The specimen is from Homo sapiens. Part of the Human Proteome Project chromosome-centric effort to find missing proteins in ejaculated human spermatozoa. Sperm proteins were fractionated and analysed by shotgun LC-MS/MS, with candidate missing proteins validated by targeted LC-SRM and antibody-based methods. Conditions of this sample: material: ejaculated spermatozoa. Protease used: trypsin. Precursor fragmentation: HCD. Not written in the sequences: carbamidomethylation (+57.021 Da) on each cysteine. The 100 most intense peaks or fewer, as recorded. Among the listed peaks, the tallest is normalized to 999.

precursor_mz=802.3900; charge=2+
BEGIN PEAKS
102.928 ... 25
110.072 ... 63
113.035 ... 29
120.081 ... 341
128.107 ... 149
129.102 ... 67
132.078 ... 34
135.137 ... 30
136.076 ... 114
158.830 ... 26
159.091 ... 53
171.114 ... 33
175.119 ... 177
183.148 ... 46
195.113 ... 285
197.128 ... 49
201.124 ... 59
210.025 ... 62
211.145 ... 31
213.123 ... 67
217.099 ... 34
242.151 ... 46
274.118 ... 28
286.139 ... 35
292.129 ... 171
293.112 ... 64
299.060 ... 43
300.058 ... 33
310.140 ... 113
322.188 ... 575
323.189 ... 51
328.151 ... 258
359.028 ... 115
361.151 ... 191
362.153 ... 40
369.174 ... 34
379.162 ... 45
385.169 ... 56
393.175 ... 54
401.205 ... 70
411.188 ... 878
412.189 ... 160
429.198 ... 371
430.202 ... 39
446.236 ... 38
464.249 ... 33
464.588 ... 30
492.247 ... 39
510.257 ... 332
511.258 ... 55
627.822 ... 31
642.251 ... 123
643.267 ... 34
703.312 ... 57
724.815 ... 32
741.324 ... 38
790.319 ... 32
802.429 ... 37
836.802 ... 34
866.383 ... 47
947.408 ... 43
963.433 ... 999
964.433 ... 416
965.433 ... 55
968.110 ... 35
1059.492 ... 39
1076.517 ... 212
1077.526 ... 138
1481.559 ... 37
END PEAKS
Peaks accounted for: 175.12 [y1]; 322.19 [y2]; 703.31 [y5]; 866.38 [y6]; 963.43 [y7]; 1076.52 [y8]; 213.12 [b2]; 328.15 [b3]; 429.20 [b4]; 1059.49 [y8-NH3]; 195.11 [b2-H2O]; 310.14 [b3-H2O]; 411.19 [b4-H2O]; 510.26 [b5-H2O]; 128.11 [a1]; 401.21 [a4]; 183.15 [int IP-CO]; 201.12 [int TV]; 211.15 [int IP]; 642.25 [int PYHED]; 110.07 [H immonium]; 120.08 [F immonium]; 136.08 [Y immonium]; 323.19 [y2 13C]; 412.19 [b4-H2O 13C]; 430.20 [b4 13C]; 511.26 [b5-H2O 13C]; 964.43 [y7 13C]; 965.43 [y7 13C2]; 1077.53 [y8 13C]
Putative IDs:
1. [Acetyl]-LGDTVIPYHEDFR [99%]
PTMs: acetylation on the N-terminus
Chemical formula: C73H106N18O23
Intensity explained: 77%
Observed mass: 1602.765 Da
Order not shown by the fragments: L1-G2, H9-D11